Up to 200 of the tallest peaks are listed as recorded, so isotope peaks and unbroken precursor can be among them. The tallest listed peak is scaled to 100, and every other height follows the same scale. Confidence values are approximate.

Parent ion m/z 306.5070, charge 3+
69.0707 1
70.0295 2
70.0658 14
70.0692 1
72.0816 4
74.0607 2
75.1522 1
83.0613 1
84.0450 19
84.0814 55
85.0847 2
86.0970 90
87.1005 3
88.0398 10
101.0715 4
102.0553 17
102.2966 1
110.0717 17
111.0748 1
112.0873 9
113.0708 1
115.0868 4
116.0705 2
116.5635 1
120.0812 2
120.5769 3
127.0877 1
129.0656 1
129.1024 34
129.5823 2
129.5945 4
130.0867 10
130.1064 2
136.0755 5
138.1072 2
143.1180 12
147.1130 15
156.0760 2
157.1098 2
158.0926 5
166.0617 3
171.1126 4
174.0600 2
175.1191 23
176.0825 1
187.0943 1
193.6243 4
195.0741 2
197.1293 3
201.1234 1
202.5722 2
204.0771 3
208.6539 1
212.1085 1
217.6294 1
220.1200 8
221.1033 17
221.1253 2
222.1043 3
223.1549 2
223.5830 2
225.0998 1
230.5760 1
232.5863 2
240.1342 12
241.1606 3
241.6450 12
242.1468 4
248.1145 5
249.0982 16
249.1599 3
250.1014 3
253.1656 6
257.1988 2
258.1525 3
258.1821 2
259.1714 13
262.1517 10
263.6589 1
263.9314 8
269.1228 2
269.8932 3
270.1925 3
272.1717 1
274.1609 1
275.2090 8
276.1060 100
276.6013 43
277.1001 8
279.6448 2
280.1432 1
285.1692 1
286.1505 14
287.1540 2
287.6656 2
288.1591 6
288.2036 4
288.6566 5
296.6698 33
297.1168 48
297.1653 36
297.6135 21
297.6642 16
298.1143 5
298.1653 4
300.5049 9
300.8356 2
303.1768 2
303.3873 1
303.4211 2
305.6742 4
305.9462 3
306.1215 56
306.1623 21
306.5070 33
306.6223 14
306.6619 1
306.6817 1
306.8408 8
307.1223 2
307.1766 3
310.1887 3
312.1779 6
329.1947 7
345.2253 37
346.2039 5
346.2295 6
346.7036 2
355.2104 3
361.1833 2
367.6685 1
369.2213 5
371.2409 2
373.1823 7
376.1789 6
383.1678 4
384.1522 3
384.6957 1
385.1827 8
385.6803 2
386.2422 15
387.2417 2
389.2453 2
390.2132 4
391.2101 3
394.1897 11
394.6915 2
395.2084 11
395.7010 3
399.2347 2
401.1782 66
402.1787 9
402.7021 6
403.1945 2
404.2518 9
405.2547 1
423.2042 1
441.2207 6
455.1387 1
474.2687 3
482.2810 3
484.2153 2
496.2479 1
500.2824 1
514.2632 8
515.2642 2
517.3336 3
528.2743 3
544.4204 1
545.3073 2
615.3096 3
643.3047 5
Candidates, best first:
1. REDLEKK: confident, 99%
Modifications: none; Elemental formula: C38H68N12O14; Calculated mass: 916.4978 Da; Intensity explained: 36%; Neutral mass: 916.499 Da
Identified fragments: y(1) 147.1130, y(1)^2 74.0607, y(2) 275.2090, y(2)^2 138.1072, y(3) 404.2518, y(4) 517.3336, y(4)^2 259.1714, b(2) 286.1505, b(3) 401.1782, b(4) 514.2632, b(5) 643.3047, y(1)-18 129.1024, y(1)-17 130.0867, y(2)-18 257.1988, y(2)-17 258.1821, y(2)-17^2 129.5945, y(3)-18 386.2422, y(3)-18^2 193.6243, b(2)-17 269.1228, b(3)-18 383.1678, b(3)-17 384.1522, b(4)-18 496.2479, a(2) 258.1525, a(3) 373.1823, a(5) 615.3096, prec-18^3 300.5049, prec-17^3 300.8356, prec^3 306.5070, imm. E-18 84.0450, imm. K-17 84.0814, imm. L/I 86.0970, imm. D 88.0398, imm. E 102.0553, imm. R-17 112.0873, imm. K-17 M+1 85.0847, imm. L/I M+1 87.1005, b(2) M+1 287.1540, y(3)-18 M+1 387.2417, b(3) M+1 402.1787, y(3) M+1 405.2547, b(4) M+1 515.2642

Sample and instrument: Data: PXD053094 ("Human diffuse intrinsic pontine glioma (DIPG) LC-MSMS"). Source species: Homo sapiens. Experimental condition: material: anti-Flag immunoprecipitate from whole-cell lysate; extract: Flag affinity pull-down, SDS-PAGE gel bands. Enzymatic digestion was performed using trypsin. MS/MS on Q Exactive HF, fragmentation by HCD.